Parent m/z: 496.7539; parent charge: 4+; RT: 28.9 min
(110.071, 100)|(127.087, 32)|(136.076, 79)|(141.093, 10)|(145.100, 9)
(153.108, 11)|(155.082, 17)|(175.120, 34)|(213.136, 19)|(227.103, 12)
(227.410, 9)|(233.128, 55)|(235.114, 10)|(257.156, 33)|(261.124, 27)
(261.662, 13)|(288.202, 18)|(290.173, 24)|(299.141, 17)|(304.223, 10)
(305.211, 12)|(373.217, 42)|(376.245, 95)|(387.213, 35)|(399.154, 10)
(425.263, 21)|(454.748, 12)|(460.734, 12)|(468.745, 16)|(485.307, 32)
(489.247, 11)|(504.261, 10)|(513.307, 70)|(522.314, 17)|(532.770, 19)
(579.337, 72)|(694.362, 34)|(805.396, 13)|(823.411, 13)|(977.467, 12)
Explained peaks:
175.12 → y1 +R
288.20 → y2 +L
425.26 → y3 +H
213.14 → y3++
522.31 → y4 +P
261.66 → y4++
579.34 → y5 +G
290.17 → y5++
694.36 → y6 +D
823.41 → y7 +E
460.73 → y8++ +P
977.47 → y9 +G
489.25 → y9++
376.25 → b1 +(itraq8)-A
513.31 → b2 +H
257.16 → b2++
387.21 → b4++ +PY
468.75 → b5++ +Y
504.26 → b6++ +A
532.77 → b7++ +G
805.40 → y7-H2O
485.31 → a2
127.09 → int(GP-CO)
155.08 → int(GP)
227.10 → int(PE)
233.13 → int(PY-CO)
261.12 → int(PY)
399.15 → int(GPED)
110.07 → H immonium
136.08 → Y immonium
305.21 → whole tag
Best hit: (itraq8)-AHPYYAGPEDGPHLR (prob. 99%)
Chemical formula: C83[13C]7H130N25[15N]O25
Error: -2.0 ppm
Intensity explained: 88%
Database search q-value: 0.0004
Observed mass: 1982.986 Da
Residues the ladder does not order: P3-Y4

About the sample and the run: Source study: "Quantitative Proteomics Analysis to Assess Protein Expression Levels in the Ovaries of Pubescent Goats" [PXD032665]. The sample analysed here came from Capra hircus. Sample details: strain: Anhui white goat; material: ovary; itraq mix: prepubertal and pubertal ovaries. The digest was prepared with trypsin. The mass spectrometer used for acquisition was Q Exactive HF.